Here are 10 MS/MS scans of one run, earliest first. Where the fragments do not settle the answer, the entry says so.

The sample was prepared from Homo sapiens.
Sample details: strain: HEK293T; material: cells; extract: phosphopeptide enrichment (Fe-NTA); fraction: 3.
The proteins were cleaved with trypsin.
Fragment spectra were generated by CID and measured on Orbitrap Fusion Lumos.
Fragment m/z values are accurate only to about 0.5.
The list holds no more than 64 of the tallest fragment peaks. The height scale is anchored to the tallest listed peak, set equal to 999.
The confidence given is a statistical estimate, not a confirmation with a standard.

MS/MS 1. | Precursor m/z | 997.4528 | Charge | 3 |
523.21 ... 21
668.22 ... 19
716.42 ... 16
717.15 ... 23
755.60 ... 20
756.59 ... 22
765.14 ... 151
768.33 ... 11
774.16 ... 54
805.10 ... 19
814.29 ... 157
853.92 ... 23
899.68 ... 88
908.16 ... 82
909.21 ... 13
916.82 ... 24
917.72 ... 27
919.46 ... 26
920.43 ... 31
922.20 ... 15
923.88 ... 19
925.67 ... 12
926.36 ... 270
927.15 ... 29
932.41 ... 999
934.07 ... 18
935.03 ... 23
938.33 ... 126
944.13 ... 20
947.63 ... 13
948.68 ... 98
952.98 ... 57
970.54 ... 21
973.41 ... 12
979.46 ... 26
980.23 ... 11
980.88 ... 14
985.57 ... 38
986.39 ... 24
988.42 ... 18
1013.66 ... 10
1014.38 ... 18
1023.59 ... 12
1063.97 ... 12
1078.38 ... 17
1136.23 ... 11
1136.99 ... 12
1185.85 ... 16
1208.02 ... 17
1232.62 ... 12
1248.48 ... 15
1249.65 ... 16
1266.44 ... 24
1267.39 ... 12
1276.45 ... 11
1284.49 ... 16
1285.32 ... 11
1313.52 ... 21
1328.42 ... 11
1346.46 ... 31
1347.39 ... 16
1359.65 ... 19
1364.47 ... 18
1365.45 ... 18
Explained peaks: 814.29 is y14++, 899.68 is y16++ +TA, 756.59 is y13-H2O++, 908.16 is y17-H3PO4++, 1346.46 is b11-H2O, 1347.39 is b11-H2O isotope
Call: [TMT6plex]-SHSGTS[Phospho]PDNTAPPPPPPRPQPS[Phospho]HSR
P(correct): 20%
Runners-up: [TMT6plex]-SHSGTS[Phospho]PDNTAPPPPPPRPQPSHS[Phospho]R 20%; [TMT6plex]-S[Phospho]HSGTSPDNTAPPPPPPRPQPS[Phospho]HSR 15%; [TMT6plex]-S[Phospho]HSGTSPDNTAPPPPPPRPQPSHS[Phospho]R 15%; anything else 30%

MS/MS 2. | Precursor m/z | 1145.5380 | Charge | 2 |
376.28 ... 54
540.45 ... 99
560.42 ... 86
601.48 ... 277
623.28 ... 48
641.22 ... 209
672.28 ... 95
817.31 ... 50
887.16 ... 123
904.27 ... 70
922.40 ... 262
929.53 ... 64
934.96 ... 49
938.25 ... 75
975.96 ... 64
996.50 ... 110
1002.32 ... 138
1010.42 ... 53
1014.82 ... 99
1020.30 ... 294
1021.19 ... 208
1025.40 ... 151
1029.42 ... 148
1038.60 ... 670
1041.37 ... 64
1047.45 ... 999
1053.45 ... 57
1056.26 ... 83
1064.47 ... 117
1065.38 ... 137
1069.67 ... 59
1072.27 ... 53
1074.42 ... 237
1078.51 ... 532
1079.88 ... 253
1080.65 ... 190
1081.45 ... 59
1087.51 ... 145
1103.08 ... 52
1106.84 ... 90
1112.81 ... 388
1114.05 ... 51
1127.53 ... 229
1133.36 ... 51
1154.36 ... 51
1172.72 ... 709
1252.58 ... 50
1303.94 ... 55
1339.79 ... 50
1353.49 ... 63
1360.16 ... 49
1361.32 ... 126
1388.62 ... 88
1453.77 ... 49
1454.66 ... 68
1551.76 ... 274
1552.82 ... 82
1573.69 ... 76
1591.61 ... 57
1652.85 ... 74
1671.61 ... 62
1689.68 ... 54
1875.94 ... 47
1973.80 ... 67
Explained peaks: 376.28 is y1 +K[TMT6plex], 601.48 is y3 +PQ, 672.28 is y4 +A, 1252.58 is y9, 1454.66 is y11 +TT, 1551.76 is y12 +P, 1652.85 is y13 +T, 1038.60 is b8, 1689.68 is b14, 1453.77 is y12-H3PO4, 1875.94 is y16-H2O, 540.45 is b4-H3PO4, 641.22 is b5-H3PO4, 1591.61 is b14-H3PO4, 1671.61 is b14-H2O, 1010.42 is a8, 1552.82 is y12 isotope
Call: [TMT6plex]-S[Phospho]PGSTPTTPTS[Phospho]SQAPQK[TMT6plex]
P(correct): 20%
Runners-up: [TMT6plex]-SPGS[Phospho]TPTTPTS[Phospho]SQAPQK[TMT6plex] 20%; [TMT6plex]-SPGST[Phospho]PTTPTS[Phospho]SQAPQK[TMT6plex] 15%; [TMT6plex]-S[Phospho]PGSTPTTPT[Phospho]SSQAPQK[TMT6plex] 5%; anything else 40%

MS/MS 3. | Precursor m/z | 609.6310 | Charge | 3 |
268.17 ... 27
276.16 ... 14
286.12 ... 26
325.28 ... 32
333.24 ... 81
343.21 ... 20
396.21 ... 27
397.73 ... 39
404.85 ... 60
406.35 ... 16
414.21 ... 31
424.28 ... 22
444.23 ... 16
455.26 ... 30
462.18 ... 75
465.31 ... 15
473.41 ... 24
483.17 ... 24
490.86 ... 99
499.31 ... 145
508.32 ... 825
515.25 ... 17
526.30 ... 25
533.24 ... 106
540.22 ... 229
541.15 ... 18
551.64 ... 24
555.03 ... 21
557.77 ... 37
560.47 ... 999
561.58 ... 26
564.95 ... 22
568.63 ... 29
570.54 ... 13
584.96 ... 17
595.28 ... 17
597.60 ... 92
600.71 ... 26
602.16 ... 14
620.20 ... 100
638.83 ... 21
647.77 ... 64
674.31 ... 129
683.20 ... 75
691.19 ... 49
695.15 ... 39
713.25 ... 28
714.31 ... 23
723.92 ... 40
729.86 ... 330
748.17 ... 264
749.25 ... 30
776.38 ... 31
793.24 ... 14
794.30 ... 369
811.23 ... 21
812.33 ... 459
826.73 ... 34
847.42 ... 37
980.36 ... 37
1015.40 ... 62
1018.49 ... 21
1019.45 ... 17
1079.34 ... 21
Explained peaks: 333.24 is y3 +GTR, 462.18 is y4 +E, 533.24 is y5 +A, 620.20 is y6 +S, 691.19 is y7 +A, 847.42 is y9 +VG, 424.28 is y9++, 1015.40 is y11 +PA, 508.32 is y11++, 557.77 is y12++ +V, 713.25 is b5, 812.33 is b6 +V, 980.36 is b8 +PA, 490.86 is b8++, 540.22 is b9++ +V, 647.77 is b12++ +GAS, 776.38 is b15++ +AEG, 499.31 is y11-H2O++, 794.30 is b6-H2O, 674.31 is b13-H2O++ or y7-NH3, 748.17 is y8 or b14++
Call: [TMT6plex]-ASS[Phospho]ASVPAVGASAEGTR
P(correct): 50%
Runners-up: [TMT6plex]-AS[Phospho]SASVPAVGASAEGTR 40%; [TMT6plex]-ASSAS[Phospho]VPAVGASAEGTR 5%
Source protein: Pantothenate kinase 2, mitochondrial (PANK2, Q9BZ23)
Location: 167-183

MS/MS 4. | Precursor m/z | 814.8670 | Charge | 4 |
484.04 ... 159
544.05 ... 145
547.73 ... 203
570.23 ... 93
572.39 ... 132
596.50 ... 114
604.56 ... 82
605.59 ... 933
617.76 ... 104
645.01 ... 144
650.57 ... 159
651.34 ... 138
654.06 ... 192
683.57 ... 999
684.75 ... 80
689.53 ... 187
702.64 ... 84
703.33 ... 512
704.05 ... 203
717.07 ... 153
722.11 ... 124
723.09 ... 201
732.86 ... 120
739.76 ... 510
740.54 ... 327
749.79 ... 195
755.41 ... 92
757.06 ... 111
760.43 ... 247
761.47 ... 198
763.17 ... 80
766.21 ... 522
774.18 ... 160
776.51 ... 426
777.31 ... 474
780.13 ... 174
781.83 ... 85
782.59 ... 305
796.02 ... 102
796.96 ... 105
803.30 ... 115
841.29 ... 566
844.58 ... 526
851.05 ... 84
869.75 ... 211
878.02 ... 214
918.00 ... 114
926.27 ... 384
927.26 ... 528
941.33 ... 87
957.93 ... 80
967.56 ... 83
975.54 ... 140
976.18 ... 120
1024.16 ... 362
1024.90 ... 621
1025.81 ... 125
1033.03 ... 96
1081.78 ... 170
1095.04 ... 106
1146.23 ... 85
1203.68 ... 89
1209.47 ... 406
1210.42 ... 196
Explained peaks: 572.39 is y7++, 760.43 is y11++, 926.27 is y14++ +FQG, 976.18 is y15++ +V, 1024.90 is y16++ +P, 683.57 is y16+++, 1146.23 is y18++ +QD, 1203.68 is y19++ +D, 484.04 is b6++, 547.73 is b7++ +Q, 1209.47 is b8 +D, 605.59 is b8++, 654.06 is b9++ +P, 703.33 is b10++ +V, 841.29 is b12++ +FQ, 869.75 is b13++ +G, 777.31 is b11++ or y4-H2O, 1210.42 is b8 isotope
Call: [TMT6plex]-HQEVQDQDPVFQGSDSSGYQS[Phospho]DHK[TMT6plex]
P(correct): 60%
Runners-up: [TMT6plex]-HQEVQDQDPVFQGSDS[Phospho]SGYQSDHK[TMT6plex] 10%; [TMT6plex]-HQEVQDQDPVFQGSDSS[Phospho]GYQSDHK[TMT6plex] 10%; [TMT6plex]-HQEVQDQDPVFQGSDSSGY[Phospho]QSDHK[TMT6plex] 10%
Source protein: DNA-directed RNA polymerase I subunit RPA43 (POLR1F, Q3B726)
Location: 284-307

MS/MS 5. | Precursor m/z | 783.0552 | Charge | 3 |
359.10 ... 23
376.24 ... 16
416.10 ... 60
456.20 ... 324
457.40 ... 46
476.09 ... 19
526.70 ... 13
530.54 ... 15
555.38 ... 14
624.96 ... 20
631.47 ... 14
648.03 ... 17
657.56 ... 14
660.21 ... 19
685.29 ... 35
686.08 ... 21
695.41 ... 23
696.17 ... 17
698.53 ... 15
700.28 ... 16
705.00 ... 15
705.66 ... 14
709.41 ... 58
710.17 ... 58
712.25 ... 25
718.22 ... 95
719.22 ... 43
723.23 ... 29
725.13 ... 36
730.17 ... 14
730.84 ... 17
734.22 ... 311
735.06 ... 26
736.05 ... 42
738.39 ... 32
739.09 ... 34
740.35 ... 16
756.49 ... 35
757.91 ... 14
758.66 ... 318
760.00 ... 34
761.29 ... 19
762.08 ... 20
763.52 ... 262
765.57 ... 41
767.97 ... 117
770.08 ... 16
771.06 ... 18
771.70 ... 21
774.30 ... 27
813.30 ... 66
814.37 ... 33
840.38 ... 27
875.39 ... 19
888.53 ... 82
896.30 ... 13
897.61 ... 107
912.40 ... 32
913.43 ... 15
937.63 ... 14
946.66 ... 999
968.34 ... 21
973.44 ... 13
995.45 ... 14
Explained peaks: 359.10 is y3 +PNE, 456.20 is y4 +P, 813.30 is y5 +K[TMT6plex], 912.40 is y6 +V, 763.52 is y11++, 718.22 is b11++, 767.97 is b12++ +V, 946.66 is b13++ +K[TMT6plex], 734.22 is b16+++ +PPN, 758.66 is b12-H2O++, 897.61 is b13-H3PO4++, 457.40 is y4 isotope, 814.37 is y5 isotope, 913.43 is y6 isotope
Call: [TMT6plex]-AVHGVEETSS[Phospho]EVK[TMT6plex]PPNE
P(correct): 50%
Runners-up: [TMT6plex]-AVHGVEETS[Phospho]SEVK[TMT6plex]PPNE 45%
Source protein: UPF0461 protein C5orf24 (C5orf24, Q7Z6I8)
Location: 172-188

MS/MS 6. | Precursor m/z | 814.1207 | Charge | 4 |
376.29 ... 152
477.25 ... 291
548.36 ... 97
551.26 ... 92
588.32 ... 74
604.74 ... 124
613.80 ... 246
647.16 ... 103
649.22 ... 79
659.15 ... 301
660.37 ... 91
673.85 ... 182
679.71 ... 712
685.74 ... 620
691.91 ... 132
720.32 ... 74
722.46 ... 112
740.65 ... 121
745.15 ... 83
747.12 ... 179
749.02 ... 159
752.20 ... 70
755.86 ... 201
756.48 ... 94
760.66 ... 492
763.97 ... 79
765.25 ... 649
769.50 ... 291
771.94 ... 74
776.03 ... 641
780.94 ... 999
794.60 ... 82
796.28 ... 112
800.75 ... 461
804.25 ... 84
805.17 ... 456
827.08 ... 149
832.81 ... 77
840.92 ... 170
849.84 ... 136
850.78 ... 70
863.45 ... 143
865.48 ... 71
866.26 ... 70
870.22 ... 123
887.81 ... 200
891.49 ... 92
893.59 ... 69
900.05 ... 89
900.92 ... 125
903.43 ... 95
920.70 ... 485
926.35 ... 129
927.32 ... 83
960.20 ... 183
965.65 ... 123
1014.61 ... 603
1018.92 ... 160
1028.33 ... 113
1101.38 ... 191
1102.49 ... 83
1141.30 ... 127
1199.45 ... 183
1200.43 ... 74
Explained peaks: 376.29 is y1 +K[TMT6plex], 477.25 is y2 +T, 548.36 is y3 +A, 649.22 is y4 +T, 613.80 is y9++, 691.91 is y10++ +R, 755.86 is y11++ +Q, 849.84 is y13++ +ST, 900.92 is y14++ +T, 1028.33 is y17++ +PGT, 685.74 is y17+++, 588.32 is b4, 659.15 is b5 +A, 903.43 is b7 +PF, 1199.45 is b9 +S[Phospho]E, 1014.61 is b17++, 1101.38 is b9-H3PO4, 769.50 is b13-H2O++, 863.45 is b15-H2O++, 965.65 is b17-H3PO4++, 1141.30 is b20-H3PO4++, 800.75 is y13-H3PO4++ or y20-H3PO4+++, 1102.49 is b9-H3PO4 isotope
Call: [TMT6plex]-GEGDAPFS[Phospho]EPGTTSTQRPSS[Phospho]PETATK[TMT6plex]
P(correct): 55%
Runners-up: [TMT6plex]-GEGDAPFS[Phospho]EPGTTSTQRPS[Phospho]SPETATK[TMT6plex] 10%; [TMT6plex]-GEGDAPFSEPGTTS[Phospho]TQRPSS[Phospho]PETATK[TMT6plex] 5%; [TMT6plex]-GEGDAPFSEPGTT[Phospho]STQRPSS[Phospho]PETATK[TMT6plex] 5%; anything else 25%

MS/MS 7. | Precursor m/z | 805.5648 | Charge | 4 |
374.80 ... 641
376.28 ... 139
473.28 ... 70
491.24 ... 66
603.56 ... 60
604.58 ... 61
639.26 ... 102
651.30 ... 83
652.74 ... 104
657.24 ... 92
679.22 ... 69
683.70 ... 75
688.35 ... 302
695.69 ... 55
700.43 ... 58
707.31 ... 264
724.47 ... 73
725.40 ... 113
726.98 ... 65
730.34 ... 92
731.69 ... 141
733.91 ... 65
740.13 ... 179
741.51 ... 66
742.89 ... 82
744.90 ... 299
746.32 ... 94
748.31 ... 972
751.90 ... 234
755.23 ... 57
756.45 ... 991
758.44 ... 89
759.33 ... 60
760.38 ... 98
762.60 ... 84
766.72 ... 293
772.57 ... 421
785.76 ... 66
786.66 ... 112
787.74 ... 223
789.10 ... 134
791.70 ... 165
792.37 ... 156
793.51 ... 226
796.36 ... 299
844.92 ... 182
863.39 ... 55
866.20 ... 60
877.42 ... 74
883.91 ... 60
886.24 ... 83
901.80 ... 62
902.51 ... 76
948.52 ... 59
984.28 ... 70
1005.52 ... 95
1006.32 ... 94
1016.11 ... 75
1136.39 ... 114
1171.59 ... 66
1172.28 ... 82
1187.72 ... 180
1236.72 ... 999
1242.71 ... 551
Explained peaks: 376.28 is y1 +K[TMT6plex], 491.24 is y2 +D, 651.30 is y3 +C[Carbamidomethyl], 748.31 is y4 +P, 374.80 is y4++, 877.42 is y5 +E, 948.52 is y6 +A, 766.72 is y11++, 866.20 is y13++ +EA, 1016.11 is y16++ +DAI, 792.37 is b4, 652.74 is b8++, 688.35 is b9++ +A, 744.90 is b10++ +I, 844.92 is b12++ +EA, 902.51 is b13++ +D, 1136.39 is b17++, 1172.28 is b18++ +A, 1236.72 is b19++ +E, 473.28 is y2-H2O, 730.34 is y4-H2O, 639.26 is b9-H3PO4++, 695.69 is b10-H3PO4++, 760.38 is b11-H3PO4++, 1187.72 is b19-H3PO4++
Call: [TMT6plex]-DHFYS[Phospho]DDDAIEADS[Phospho]EGDAEPC[Carbamidomethyl]DK[TMT6plex]
P(correct): 99%
Formula: C122[13C]8H191N29[15N]2O58P2S
Theoretical neutral mass: 3218.2354 Da
Error: -1.7 ppm
Intensity explained: 48%
Source protein: RRP15-like protein (RRP15, Q9Y3B9)
Location: 54-76

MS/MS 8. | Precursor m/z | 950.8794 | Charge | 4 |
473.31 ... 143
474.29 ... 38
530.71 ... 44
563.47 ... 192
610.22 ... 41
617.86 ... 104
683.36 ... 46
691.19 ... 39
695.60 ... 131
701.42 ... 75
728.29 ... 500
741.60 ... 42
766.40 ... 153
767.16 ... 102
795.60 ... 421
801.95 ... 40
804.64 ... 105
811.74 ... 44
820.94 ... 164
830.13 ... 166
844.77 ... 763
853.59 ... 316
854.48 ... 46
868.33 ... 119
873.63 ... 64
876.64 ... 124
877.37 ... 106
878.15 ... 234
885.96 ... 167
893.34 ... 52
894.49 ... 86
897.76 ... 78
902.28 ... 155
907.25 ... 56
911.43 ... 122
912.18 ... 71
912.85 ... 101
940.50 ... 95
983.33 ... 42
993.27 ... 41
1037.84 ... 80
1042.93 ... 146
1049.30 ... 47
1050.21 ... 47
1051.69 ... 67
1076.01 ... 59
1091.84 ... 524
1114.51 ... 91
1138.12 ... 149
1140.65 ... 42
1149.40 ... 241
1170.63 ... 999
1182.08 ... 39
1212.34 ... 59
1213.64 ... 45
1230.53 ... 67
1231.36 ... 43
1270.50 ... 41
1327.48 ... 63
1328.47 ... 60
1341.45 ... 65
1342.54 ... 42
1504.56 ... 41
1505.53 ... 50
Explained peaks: 473.31 is y2 +PK[TMT6plex], 1042.93 is y15++, 1091.84 is y16++ +P, 728.29 is y16+++, 1149.40 is y17++ +D, 766.40 is y17+++, 1230.53 is y18++ +Y, 820.94 is y18+++, 868.33 is y20+++ +AA, 911.43 is y21+++ +E, 1037.84 is y24+++ +YES, 1114.51 is y26+++ +DD, 1138.12 is y27+++ +A, 1170.63 is y28+++ +P, 691.19 is b6, 983.33 is b8 +YE, 1270.50 is b11 +SEA, 1341.45 is b12 +A, 1504.56 is b13 +Y, 940.50 is b16++ +DPY, 695.60 is y16-H3PO4+++ or y15+++, 795.60 is y12-H3PO4++ or y11++, 844.77 is y19+++ or y12++, 474.29 is y2 isotope, 1342.54 is b12 isotope
Call: [Acetyl]-SYPADDYESEAAYDPYAYPS[Phospho]DYDM[Oxidation]HTGDPK[TMT6plex]
P(correct): 40%
Runners-up: [Acetyl]-SYPADDYESEAAYDPYAYPSDY[Phospho]DM[Oxidation]HTGDPK[TMT6plex] 30%; [Acetyl]-SYPADDYESEAAYDPY[Phospho]AYPSDYDM[Oxidation]HTGDPK[TMT6plex] 15%; [Acetyl]-SYPADDYESEAAYDPYAYPSDYDM[Oxidation]HT[Phospho]GDPK[TMT6plex] 15%
Source protein: Eukaryotic translation initiation factor 3 subunit L (EIF3L, Q9Y262)
Location: 2-31

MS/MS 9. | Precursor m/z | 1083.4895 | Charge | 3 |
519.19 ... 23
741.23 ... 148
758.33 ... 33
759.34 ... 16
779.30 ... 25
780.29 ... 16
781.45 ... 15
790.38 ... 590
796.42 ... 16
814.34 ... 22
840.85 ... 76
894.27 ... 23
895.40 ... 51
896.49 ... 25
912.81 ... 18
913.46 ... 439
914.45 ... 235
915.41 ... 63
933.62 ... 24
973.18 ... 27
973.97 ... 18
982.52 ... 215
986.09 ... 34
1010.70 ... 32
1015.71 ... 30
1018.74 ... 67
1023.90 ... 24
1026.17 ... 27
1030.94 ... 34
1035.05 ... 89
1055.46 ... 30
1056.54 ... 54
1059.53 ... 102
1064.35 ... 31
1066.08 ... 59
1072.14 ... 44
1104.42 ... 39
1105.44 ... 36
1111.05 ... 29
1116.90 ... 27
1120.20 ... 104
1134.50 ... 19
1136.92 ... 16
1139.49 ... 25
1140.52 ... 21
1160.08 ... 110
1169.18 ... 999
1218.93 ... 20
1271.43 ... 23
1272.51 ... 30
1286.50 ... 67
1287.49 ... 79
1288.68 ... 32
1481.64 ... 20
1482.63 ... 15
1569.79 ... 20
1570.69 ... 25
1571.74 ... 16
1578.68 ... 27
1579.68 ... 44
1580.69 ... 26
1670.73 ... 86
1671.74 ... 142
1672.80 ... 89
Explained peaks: 519.19 is y4, 779.30 is y6 +ME, 894.27 is y7 +D, 1104.42 is y9 +PI, 1271.43 is y10 +S[Phospho], 1481.64 is y12 +PL, 1578.68 is y13 +P, 1055.46 is y18++, 1120.20 is y19++ +E, 814.34 is b5, 913.46 is b6 +V, 1139.49 is b8 +PE, 1569.79 is b12, 1670.73 is b13 +T, 895.40 is b6-H2O, 1023.90 is b17-H3PO4++, 741.23 is y12++ or y13-H3PO4++, 780.29 is y6 isotope, 914.45 is b6 isotope, 1140.52 is b8 isotope, 1482.63 is y12 isotope
Call: [TMT6plex]-EEPQTVPEM[Oxidation]PGETPPLS[Phospho]PIDMESQER
P(correct): 99%
Formula: C131[13C]4H216N32[15N]O53PS2
Theoretical neutral mass: 3247.4505 Da
Error: -1.2 ppm
Intensity explained: 29%
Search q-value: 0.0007
Source protein: Transcription factor Jun (JUN, P05412)
Location: 227-252

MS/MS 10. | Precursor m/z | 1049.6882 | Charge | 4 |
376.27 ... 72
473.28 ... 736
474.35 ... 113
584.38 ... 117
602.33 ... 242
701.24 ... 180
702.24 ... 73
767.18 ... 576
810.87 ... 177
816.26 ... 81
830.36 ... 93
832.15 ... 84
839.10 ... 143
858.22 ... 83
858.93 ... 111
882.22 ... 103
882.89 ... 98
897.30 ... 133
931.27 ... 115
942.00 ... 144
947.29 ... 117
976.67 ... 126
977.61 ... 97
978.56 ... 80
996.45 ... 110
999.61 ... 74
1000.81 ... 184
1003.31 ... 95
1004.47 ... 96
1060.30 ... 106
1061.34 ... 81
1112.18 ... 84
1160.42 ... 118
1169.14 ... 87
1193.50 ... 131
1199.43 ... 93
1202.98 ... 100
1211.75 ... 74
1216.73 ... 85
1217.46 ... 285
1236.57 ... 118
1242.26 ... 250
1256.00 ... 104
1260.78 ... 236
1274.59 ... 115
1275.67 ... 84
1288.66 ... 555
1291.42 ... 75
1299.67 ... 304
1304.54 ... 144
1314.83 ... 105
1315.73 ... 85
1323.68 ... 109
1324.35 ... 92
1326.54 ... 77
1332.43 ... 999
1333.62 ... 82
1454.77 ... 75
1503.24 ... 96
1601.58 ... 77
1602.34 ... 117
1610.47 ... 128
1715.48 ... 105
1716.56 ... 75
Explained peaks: 376.27 is y1 +K[TMT6plex], 473.28 is y2 +P, 602.33 is y3 +E, 830.36 is y5 +EV, 1288.66 is y9, 767.18 is y11++ +PF, 839.10 is y13++ +GS, 1004.47 is y16++ +NES, 1112.18 is y18++ +ES, 1602.34 is b11, 1715.48 is b12 +L, 1260.78 is b19++, 1332.43 is b21++ +GS, 1454.77 is b23++ +PF, 1610.47 is b26++ +DPV, 584.38 is y3-H2O, 947.29 is b7-H3PO4, 1211.75 is b19-H3PO4++, 474.35 is y2 isotope, 1716.56 is b12 isotope
Call: [TMT6plex]-EDDS[Phospho]SSDS[Phospho]FENLEEESNESGSPFDPVFEVEPK[TMT6plex]
P(correct): 20%
Runners-up: [TMT6plex]-EDDSS[Phospho]SDS[Phospho]FENLEEESNESGSPFDPVFEVEPK[TMT6plex] 15%; [TMT6plex]-EDDSSS[Phospho]DS[Phospho]FENLEEESNESGSPFDPVFEVEPK[TMT6plex] 10%; [TMT6plex]-EDDS[Phospho]SS[Phospho]DSFENLEEESNESGSPFDPVFEVEPK[TMT6plex] 10%; anything else 45%